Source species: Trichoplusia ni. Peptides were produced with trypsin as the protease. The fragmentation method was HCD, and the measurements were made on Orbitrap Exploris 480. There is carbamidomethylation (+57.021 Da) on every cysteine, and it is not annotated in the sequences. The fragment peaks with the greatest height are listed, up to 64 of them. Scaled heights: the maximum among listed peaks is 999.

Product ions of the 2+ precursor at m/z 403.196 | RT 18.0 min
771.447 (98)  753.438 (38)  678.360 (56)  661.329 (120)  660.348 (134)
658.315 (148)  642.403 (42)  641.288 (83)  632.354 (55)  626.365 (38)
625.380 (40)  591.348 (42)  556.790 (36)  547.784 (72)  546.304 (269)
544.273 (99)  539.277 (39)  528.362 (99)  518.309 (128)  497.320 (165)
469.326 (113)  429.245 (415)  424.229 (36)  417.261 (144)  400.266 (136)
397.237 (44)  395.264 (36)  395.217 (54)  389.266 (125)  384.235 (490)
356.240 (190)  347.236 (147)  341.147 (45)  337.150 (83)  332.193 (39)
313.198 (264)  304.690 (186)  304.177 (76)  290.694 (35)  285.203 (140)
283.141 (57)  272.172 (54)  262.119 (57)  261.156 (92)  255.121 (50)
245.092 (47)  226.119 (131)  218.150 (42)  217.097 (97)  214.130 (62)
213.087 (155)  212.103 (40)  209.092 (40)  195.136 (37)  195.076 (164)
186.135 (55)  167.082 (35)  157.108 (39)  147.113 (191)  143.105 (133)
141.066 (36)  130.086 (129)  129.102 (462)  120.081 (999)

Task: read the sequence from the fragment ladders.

The precursor appears at m/z 403.196 with charge 2+; its neutral mass is 804.377 Da.

y series, read from the C-terminus, beginning at water plus a proton (19.018):
y1 147.113: +128.095 = K
y2 218.150: +71.037 = A
y3 332.193: +114.043 = N
y4 429.245: +97.052 = P
y5 544.273: +115.028 = D
y6 658.315: +114.042 = N
Step from the final y ion to the whole peptide (MH+): 147.07 = F

The peptide assignment is FNDPNAK, for which the calculated mass is 804.377 Da.

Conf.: confident, 99%
Peak annotations:
  147.113 y1 +K
  218.150 y2 +A
  332.193 y3 +N
  429.245 y4 +P
  544.273 y5 +D
  658.315 y6 +N
  262.119 b2 +FN
  129.102 y1-18
  130.086 y1-17
  641.288 y6-17
  245.092 b2-17
  283.141 internal-PNA
  120.081 F immonium